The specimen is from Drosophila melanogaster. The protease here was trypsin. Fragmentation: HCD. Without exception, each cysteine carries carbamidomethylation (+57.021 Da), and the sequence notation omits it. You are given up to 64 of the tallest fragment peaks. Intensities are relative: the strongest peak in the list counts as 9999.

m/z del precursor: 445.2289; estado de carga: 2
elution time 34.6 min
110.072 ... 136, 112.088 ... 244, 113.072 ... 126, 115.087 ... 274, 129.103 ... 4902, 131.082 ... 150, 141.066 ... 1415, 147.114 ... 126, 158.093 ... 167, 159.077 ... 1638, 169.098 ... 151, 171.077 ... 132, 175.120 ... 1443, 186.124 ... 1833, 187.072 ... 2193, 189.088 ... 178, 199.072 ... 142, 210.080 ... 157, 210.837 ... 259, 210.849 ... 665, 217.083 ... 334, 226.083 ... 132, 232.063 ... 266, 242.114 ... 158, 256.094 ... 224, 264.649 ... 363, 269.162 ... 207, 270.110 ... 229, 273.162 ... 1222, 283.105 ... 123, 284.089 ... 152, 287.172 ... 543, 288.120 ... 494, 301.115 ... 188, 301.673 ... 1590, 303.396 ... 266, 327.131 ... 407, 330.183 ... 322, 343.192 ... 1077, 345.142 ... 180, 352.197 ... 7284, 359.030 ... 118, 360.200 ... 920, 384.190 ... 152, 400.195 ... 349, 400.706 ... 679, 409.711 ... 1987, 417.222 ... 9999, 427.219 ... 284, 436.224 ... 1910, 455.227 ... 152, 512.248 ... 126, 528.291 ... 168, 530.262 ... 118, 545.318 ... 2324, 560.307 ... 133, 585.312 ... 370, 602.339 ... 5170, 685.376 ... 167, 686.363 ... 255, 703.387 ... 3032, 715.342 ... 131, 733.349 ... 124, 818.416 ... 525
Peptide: ADTGKGGQR
How sure: secure
PTMs: none
Formula: C34H60N14O14
Calculated mass: 888.4413 Da
Share of listed intensity explained: 82%
Cleavages seen: 7 of 8
From protein: ADP,ATP carrier protein (sesB, Q26365)
Position in protein: 158-166
Species: Drosophila melanogaster
Measured neutral mass: 888.443 Da
Cleavage: one end was not made by the enzyme
Stretches of unproven order: G7-Q8
Fragment assignments:
112.088  R-NH3 immonium
158.093  y(1)-NH3
159.077  a(2)
175.120  y(1)
186.124  int. GK
187.072  b(2)
189.088  int. DT-CO
199.072  int. DT-H2O
217.083  int. DT
264.649  y(5)-NH3(2+)
269.162  int. TGK-H2O
270.110  b(3)-H2O
273.162  y(5)(2+)
287.172  int. TGK
288.120  b(3)
301.673  y(6)(2+)
327.131  b(4)-H2O
343.192  y(7)-H2O(2+)
345.142  b(4)
352.197  y(7)(2+)
360.200  y(3)
400.195  y(4)-NH3
400.706  y(8)-H2O(2+)
409.711  y(8)(2+)
417.222  y(4)
436.224  precursor-H2O(2+)
455.227  b(5)-H2O
512.248  b(6)-H2O
528.291  y(5)-NH3
530.262  b(6)
545.318  y(5)
585.312  y(6)-NH3
602.339  y(6)
685.376  y(7)-H2O
686.363  y(7)-NH3
703.387  y(7)
715.342  b(8)
818.416  y(8)